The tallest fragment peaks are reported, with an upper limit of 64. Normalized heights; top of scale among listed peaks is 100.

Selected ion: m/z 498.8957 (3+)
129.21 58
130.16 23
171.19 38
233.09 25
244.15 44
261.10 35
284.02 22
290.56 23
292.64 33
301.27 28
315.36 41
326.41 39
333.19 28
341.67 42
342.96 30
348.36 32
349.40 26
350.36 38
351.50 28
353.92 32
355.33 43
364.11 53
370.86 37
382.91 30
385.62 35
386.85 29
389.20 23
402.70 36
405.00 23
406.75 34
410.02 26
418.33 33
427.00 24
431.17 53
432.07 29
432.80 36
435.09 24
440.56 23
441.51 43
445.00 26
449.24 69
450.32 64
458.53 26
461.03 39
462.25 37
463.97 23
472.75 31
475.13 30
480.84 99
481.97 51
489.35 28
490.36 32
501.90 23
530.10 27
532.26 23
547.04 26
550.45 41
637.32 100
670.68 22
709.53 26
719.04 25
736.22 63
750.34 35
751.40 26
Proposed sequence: QHSNPT(ph)ISTTSNK, fair; else QHS(ph)NPTISTTSNK, speculative
From protein: Uncharacterized protein YBR225W (YBR225W, P38321) | Protein positions: 357-369
Peaks accounted for, assuming the first:
y2: 261.10
y3: 348.36
y4: 449.24
y5-H2O: 532.26
y5: 550.45
y6: 637.32
y7: 750.34

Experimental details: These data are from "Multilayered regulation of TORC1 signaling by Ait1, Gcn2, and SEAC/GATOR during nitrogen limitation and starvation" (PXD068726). The sample derives from Saccharomyces cerevisiae. Enzymatic digestion was performed using trypsin. Instrument: Orbitrap Fusion Lumos. The fragment scans are low resolution (about ±0.5 m/z).